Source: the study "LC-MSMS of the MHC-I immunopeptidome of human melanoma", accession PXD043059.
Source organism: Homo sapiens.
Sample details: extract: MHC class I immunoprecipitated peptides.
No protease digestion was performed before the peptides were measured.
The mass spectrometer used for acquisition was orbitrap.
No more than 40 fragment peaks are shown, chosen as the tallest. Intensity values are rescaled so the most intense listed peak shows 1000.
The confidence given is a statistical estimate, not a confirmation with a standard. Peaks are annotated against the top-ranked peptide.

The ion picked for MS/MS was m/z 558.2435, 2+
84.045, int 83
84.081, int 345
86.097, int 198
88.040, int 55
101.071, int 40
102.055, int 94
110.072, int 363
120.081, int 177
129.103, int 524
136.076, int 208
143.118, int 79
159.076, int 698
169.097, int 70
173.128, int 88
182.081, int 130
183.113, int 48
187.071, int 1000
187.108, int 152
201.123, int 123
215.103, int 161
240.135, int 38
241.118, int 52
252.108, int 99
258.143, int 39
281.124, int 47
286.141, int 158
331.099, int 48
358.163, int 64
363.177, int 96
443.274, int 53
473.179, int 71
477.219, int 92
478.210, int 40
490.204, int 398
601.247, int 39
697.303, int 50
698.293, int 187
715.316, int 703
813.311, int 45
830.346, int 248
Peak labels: 182.08 is y1, 490.20 is y4, 715.32 is y6, 358.16 is y6(2+), 830.35 is y7, 187.07 is b2, 286.14 is b3, 473.18 is y4-NH3, 698.29 is y6-NH3, 813.31 is y7-NH3, 88.04 is a1, 159.08 is a2, 258.14 is a3, 187.11 is internal-VD-CO, 215.10 is internal-VD, 252.11 is internal-HN, 363.18 is internal-PQH, 477.22 is internal-PQHN, 84.05 is immonium Q-NH3, 101.07 is immonium Q, 110.07 is immonium H, 136.08 is immonium Y
Plausible peptides: {"DAVDPQHNGY": "confident, 99%"}
Formula: C47H66N14O18
Error: +4.0 ppm
Cleavages seen: 5 of 9
Source protein: Serine/threonine-protein kinase SIK2 (SIK2, Q9H0K1)
Protein positions: 913-922
Protein's organism: Homo sapiens
Order not shown by the fragments: D1-A2, P5-Q6, H7-G9